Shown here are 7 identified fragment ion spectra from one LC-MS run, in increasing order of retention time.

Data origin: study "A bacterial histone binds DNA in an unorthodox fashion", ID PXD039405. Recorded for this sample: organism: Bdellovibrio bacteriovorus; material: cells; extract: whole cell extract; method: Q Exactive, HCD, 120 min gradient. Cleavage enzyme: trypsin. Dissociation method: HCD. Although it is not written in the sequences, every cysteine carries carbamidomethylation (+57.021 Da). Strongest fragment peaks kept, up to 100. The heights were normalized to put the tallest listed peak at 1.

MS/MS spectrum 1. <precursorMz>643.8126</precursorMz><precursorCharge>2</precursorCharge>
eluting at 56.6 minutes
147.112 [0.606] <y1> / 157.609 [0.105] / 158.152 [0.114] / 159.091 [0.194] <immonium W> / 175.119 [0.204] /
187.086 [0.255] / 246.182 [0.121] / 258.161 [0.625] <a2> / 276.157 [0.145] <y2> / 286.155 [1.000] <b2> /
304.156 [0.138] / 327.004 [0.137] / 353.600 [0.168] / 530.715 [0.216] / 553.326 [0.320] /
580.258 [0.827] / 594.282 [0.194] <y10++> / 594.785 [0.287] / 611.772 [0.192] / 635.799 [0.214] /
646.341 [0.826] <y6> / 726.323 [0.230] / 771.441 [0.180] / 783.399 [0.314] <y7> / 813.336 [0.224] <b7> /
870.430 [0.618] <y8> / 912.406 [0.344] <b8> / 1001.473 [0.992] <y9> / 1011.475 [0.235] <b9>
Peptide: VWMSHGDVVEK
Confidence: 0.99
Could also be: none found
Modified residues: none
Calculated mass: 1285.6125 Da
Protein's organism: Bdellovibrio bacteriovorus
Order not shown by the fragments: G6-D7

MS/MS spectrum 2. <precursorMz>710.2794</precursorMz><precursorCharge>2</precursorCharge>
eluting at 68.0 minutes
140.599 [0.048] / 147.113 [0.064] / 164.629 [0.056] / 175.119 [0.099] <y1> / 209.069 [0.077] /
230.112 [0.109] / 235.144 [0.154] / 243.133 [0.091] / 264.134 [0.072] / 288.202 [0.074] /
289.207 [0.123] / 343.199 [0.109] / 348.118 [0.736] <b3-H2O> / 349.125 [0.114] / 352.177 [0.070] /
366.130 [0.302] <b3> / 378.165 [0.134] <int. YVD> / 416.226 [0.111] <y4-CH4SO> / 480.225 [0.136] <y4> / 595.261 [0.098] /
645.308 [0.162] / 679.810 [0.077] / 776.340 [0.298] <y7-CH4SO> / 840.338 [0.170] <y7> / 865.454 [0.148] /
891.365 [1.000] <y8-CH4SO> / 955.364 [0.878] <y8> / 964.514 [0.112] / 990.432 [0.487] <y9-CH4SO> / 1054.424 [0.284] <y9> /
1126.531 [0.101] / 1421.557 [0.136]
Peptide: DSYVDMNDSM[Oxidation]AR
Confidence: 0.99
Could also be: none found
Modified residues: oxidation on M10
Calculated mass: 1418.5442 Da
Protein's organism: Bdellovibrio bacteriovorus
Order not shown by the fragments: D1-Y3, M6-D8, S9-A11

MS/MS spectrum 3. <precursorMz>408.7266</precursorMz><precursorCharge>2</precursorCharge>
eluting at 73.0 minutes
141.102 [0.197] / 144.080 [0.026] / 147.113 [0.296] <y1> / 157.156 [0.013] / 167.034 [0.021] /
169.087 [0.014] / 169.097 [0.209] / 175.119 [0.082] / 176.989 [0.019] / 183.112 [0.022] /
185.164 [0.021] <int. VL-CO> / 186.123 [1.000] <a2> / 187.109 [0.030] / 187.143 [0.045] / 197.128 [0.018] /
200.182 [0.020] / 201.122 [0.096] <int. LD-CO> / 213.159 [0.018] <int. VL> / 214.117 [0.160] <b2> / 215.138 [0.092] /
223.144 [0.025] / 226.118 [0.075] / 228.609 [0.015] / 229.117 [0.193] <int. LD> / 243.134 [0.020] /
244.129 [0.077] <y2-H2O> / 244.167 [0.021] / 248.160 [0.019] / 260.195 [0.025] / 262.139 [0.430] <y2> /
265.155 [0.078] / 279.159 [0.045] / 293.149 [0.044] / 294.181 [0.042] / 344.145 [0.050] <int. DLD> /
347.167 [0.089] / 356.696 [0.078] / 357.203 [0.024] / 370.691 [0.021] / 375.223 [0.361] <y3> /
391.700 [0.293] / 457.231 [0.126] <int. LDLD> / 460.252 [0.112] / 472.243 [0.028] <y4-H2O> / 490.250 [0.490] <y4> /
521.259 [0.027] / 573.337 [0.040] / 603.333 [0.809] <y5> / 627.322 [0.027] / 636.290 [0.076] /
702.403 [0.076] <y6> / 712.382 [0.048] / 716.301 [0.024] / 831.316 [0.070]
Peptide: NVLDLDK
Confidence: 0.99
Could also be: none found
Modified residues: none
Calculated mass: 815.4389 Da
Protein's organism: Bdellovibrio bacteriovorus
Order not shown by the fragments: none

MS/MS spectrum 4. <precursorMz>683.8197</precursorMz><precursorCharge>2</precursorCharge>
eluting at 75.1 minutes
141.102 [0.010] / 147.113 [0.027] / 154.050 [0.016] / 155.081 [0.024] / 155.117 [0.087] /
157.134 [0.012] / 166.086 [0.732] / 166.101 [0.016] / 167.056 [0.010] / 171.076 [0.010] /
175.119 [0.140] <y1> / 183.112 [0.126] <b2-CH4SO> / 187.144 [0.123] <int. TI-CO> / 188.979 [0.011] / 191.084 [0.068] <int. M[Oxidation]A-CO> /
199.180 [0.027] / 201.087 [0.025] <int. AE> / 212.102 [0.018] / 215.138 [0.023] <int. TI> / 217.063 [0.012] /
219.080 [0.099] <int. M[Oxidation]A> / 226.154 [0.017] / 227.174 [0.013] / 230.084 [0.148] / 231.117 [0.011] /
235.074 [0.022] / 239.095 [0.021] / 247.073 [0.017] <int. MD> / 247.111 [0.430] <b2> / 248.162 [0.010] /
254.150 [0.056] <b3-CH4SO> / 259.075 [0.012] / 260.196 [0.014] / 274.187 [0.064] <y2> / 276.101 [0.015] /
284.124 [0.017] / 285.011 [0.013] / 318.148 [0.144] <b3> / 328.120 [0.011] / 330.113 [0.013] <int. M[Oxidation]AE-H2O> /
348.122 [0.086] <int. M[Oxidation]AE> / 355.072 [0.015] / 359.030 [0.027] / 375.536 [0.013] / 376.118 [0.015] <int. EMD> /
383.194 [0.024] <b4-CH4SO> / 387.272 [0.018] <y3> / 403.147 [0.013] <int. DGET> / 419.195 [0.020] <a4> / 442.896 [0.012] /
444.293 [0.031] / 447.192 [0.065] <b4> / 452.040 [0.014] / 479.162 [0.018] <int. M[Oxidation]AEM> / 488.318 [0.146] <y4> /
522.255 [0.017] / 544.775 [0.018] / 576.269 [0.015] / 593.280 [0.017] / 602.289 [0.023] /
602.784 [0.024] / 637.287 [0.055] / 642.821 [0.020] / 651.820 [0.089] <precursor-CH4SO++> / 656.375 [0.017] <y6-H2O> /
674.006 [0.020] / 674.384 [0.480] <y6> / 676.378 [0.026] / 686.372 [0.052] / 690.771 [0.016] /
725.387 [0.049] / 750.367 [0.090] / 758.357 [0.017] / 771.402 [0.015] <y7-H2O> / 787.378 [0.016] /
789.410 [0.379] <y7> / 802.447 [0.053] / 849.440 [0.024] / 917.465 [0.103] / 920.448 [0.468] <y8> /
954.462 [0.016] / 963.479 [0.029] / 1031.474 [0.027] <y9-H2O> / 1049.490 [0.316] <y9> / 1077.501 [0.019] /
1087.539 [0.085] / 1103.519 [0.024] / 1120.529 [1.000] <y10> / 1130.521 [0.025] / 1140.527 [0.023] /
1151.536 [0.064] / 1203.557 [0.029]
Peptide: VM[Oxidation]AEMDGETIVR
Confidence: 0.99
Could also be: none found
Modified residues: oxidation on M2
Calculated mass: 1365.6268 Da
Protein's organism: Bdellovibrio bacteriovorus
Order not shown by the fragments: V1-M2, G7-E8
Probable second peptide in the scan: GAM[Oxidation]ENVIDM[Oxidation]DLK [z=2] - 147.113 = y1 | 260.196 = y2 | 276.101 = b3 | 522.255 = y4 | 637.287 = y5 | 750.367 = y6 | 849.440 = y7 | 963.479 = y8

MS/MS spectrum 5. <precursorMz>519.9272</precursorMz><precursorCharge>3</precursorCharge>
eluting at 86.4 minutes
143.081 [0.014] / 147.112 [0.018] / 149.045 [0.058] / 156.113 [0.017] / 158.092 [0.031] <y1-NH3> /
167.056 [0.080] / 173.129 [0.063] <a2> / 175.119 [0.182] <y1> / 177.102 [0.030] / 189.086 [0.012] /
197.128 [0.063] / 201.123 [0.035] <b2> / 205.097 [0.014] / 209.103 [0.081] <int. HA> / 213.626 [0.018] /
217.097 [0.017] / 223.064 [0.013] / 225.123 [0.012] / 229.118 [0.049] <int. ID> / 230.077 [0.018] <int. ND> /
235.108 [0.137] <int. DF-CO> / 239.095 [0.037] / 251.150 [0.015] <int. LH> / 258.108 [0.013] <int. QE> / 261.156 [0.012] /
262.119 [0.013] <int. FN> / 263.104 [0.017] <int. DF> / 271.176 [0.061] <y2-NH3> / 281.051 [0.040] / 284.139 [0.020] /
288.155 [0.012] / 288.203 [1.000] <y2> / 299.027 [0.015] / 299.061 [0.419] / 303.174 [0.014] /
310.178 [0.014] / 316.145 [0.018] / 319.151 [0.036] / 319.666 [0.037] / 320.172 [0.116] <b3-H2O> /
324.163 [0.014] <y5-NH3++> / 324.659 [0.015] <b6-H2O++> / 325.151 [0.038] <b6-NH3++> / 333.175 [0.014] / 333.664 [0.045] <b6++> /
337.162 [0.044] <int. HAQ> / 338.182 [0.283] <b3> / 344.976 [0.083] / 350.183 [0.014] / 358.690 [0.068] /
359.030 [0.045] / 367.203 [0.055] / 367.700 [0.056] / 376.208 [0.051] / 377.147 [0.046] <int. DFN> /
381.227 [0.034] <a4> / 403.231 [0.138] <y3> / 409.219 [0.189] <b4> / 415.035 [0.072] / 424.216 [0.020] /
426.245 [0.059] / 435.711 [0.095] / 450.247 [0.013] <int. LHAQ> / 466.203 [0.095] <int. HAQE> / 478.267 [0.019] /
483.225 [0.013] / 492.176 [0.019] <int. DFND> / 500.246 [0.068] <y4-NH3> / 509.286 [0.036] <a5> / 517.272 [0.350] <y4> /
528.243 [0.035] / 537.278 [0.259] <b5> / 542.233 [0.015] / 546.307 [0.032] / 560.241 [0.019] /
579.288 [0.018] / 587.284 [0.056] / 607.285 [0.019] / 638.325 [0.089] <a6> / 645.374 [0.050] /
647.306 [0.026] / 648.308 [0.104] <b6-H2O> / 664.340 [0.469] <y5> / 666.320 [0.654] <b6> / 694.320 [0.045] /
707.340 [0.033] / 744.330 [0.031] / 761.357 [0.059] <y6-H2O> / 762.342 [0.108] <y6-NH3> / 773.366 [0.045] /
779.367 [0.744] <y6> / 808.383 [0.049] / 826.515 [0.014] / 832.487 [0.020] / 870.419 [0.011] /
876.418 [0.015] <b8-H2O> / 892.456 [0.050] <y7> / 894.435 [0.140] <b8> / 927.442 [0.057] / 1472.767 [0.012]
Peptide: SLHAQEIDFNDIR
Confidence: 0.99
Could also be: none found
Modified residues: none
Calculated mass: 1556.7583 Da
Protein's organism: Bdellovibrio bacteriovorus
Order not shown by the fragments: S1-L2
Probable second peptide in the scan: IGPWYYNK [z=2] - 147.112 = y1 | 261.156 = y2 | 424.216 = y3 | 587.284 = y4 | 773.366 = y5 | 870.419 = y6 | 927.442 = y7

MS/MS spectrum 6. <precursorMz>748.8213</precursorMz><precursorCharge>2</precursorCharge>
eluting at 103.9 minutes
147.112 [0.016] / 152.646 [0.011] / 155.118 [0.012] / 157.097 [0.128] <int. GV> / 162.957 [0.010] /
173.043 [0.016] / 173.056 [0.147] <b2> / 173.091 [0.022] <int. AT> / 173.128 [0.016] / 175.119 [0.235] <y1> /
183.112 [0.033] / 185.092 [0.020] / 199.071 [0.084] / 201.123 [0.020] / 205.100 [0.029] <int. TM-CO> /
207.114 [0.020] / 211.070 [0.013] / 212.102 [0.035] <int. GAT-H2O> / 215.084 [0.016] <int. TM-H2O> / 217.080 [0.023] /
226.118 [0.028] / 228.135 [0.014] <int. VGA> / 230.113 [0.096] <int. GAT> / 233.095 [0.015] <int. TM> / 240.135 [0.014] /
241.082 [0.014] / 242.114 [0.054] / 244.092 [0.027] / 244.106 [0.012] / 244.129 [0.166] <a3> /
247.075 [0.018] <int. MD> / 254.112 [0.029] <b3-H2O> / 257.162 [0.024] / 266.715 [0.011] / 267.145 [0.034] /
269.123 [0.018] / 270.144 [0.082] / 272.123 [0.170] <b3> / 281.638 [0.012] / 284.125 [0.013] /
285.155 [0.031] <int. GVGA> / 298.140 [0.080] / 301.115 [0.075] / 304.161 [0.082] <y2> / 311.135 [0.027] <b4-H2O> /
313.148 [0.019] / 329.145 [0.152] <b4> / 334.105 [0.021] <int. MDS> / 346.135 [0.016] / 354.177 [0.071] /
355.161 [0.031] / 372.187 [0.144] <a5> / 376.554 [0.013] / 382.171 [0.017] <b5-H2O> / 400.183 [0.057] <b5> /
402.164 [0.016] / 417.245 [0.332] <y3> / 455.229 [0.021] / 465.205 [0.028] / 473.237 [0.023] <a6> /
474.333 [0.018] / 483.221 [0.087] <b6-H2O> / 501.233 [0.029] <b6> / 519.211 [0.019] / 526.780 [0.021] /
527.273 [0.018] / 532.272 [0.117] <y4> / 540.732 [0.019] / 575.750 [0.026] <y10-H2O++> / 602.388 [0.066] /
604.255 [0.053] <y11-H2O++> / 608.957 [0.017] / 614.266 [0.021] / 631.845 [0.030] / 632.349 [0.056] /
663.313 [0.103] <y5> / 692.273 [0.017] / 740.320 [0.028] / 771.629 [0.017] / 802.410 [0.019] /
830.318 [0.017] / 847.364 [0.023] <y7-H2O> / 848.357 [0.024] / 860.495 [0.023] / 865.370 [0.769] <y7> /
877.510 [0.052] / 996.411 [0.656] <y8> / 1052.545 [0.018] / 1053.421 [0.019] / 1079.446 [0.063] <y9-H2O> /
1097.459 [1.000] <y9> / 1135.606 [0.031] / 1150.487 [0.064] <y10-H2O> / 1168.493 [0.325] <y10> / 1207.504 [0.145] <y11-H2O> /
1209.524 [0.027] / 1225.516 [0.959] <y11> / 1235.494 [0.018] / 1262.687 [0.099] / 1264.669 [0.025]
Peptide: DGVGATMDSMDLER
Confidence: 0.99
Could also be: none found
Modified residues: none
Calculated mass: 1495.6283 Da
Protein's organism: Bdellovibrio bacteriovorus
Order not shown by the fragments: D1-G2, D8-S9

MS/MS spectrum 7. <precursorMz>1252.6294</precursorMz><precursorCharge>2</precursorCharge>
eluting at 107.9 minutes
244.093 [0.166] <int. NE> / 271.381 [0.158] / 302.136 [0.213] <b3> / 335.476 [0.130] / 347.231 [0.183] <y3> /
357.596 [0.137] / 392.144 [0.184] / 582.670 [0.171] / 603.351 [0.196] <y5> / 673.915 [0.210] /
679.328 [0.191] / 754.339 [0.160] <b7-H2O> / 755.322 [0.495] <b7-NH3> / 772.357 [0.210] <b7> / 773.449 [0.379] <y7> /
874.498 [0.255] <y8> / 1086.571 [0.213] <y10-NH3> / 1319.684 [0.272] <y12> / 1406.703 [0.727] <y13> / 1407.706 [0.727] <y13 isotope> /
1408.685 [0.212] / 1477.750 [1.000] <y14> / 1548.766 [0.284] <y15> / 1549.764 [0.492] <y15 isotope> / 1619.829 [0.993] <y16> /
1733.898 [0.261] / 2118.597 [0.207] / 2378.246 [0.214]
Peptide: VSDLNNEIAAASSEQTTGIQQISK
Confidence: 0.90
Could also be: none found
Modified residues: none
Calculated mass: 2503.2402 Da
Order not shown by the fragments: V1-D3, L4-E7, S13-T16, G18-I19, I22-K24